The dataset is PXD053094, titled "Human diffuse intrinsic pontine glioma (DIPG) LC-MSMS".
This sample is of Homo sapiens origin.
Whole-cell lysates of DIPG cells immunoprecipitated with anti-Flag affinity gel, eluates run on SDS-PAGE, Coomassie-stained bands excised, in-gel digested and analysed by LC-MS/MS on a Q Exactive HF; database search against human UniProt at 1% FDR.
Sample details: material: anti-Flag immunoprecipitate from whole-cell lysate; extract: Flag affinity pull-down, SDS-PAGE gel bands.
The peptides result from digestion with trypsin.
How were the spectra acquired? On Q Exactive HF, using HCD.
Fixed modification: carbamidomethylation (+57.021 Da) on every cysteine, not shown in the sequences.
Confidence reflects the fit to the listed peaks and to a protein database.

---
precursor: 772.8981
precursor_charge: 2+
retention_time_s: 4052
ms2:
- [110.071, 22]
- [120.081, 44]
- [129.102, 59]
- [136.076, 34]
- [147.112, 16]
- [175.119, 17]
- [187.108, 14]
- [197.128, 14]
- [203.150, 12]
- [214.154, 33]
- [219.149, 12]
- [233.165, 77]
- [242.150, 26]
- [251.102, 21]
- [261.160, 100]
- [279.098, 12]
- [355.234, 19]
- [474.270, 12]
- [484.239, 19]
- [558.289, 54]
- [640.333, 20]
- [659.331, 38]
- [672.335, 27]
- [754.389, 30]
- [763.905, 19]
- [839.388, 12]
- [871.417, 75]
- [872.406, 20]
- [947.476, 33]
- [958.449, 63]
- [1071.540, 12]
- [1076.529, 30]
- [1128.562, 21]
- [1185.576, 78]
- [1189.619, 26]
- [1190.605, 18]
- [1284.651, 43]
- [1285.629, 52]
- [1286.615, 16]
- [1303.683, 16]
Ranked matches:
1. DWGTLHTFIGGVNK: 90%
PTMs: none; Formula: C71H105N19O20; Calculated mass: 1543.7783 Da; Cleavages seen: 6 of 13; Source protein: Gap junction beta-6 protein (GJB6, O95452); Measured neutral mass: 1543.782 Da
Explained peaks: y1 = 147.112; y2 = 261.160; y5 = 474.270; b8 = 958.449; b9 = 1071.540; b10 = 1128.562; b11 = 1185.576; b12 = 1284.651; y1-H2O = 129.102; precursor-H2O^2 = 763.905; H immonium = 110.071; F immonium = 120.081